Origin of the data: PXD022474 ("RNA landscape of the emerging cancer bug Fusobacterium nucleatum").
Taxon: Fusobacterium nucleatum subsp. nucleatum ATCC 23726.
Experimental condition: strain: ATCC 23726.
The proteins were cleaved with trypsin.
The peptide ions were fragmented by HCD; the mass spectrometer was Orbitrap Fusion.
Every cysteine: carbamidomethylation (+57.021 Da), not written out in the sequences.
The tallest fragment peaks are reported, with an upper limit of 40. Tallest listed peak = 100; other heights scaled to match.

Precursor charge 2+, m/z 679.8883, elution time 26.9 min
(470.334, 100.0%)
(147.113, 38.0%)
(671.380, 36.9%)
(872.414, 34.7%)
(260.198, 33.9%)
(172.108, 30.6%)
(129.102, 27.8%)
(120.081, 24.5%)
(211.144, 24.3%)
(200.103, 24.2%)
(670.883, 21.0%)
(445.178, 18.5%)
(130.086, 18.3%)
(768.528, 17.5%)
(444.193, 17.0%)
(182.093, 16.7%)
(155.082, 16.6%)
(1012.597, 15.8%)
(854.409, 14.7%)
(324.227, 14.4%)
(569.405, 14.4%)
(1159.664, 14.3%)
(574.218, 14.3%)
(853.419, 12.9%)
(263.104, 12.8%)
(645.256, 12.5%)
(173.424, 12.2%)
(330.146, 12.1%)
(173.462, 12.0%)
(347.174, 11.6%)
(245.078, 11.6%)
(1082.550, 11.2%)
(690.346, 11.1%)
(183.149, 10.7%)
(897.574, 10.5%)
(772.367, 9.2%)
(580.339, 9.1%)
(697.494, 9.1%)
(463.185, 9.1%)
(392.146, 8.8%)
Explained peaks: imm. F at 120.081; y1-H2O at 129.102; y1-NH3 at 130.086; y1 at 147.113; a2 at 172.108; b2-H2O at 182.093; internal PL-CO at 183.149; b2 at 200.103; internal PL at 211.144; internal DE at 245.078; y2 at 260.198; internal FD at 263.104; internal PLI at 324.227; b3-NH3 at 330.146; b3 at 347.174; internal FDE at 392.146; b4-H2O at 444.193; b4-NH3 at 445.178; internal AFDE at 463.185; y4 at 470.334; y5 at 569.405; b5-NH3 at 574.218; y10^2+ at 580.339; b6-NH3 at 645.256; parent-H2O^2+ at 670.883; parent-NH3^2+ at 671.380; y6 at 697.494; y7 at 768.528; b7-H2O at 772.367; b8-NH3 at 872.414; y8 at 897.574; y9 at 1012.597; b10-NH3 at 1082.550; y10 at 1159.664
Proposed sequence: QAFDEAKVPLIK
Posterior probability: 99%
Molecular formula: C63H103N15O18
Calculated mass: 1357.7606 Da
Precursor mass error: +1.1 ppm
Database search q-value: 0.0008
Source protein: 2-hydroxyglutaryl-CoA dehydratase D-component (hgdB, D5RC19)
Protein positions: 342-353
Order not fixed by the main ion series: Q1-A2, P9-L10